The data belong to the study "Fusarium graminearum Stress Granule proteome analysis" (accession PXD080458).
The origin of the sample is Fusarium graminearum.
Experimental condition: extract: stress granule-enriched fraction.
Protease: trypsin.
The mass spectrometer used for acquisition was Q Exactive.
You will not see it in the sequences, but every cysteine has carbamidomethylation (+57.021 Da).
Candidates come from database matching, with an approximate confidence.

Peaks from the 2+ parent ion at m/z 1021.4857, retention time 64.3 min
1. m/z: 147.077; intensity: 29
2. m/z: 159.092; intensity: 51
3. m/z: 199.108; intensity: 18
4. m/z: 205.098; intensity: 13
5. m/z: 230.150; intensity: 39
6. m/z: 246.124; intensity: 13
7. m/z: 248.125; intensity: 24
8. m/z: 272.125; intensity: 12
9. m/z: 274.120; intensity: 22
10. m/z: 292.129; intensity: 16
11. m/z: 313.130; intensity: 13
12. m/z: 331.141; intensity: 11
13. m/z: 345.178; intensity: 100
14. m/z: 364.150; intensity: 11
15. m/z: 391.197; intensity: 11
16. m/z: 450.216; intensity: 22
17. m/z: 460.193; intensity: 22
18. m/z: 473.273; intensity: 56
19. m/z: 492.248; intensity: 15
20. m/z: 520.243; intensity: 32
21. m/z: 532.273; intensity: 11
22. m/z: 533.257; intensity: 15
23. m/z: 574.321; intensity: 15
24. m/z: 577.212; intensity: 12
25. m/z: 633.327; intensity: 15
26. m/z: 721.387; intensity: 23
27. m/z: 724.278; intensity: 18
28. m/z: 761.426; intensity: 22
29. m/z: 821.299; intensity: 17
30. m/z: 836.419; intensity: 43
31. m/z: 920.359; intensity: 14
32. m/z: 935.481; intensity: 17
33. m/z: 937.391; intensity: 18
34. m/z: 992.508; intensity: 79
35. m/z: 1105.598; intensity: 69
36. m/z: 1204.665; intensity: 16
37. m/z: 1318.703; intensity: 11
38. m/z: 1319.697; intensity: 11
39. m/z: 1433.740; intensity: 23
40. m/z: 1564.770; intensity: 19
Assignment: FGSWMDNVLGVDFTKPTQ (high)
Modified residues: none; Formula: C93H136N22O28S; Calculated mass: 2040.9615 Da; Backbone bonds with an ion: 16 of 17; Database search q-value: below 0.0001
Ion assignments: 147.077 -> y1, 248.125 -> y2, 345.178 -> y3, 473.273 -> y4, 574.321 -> y5, 721.387 -> y6, 836.419 -> y7, 935.481 -> y8, 992.508 -> y9, 1105.598 -> y10, 1204.665 -> y11, 1318.703 -> y12, 1433.740 -> y13, 1564.770 -> y14, 205.098 -> b2, 292.129 -> b3, 724.278 -> b6, 937.391 -> b8, 274.120 -> b3-H2O, 821.299 -> b7-NH3, 920.359 -> b8-NH3, 199.108 -> internal PT, 230.150 -> internal TK, 272.125 -> internal GVD, 313.130 -> internal GSW-H2O, 331.141 -> internal GSW, 364.150 -> internal DFT, 492.248 -> internal DFTK, 159.092 -> immonium W, 1319.697 -> y12 iso1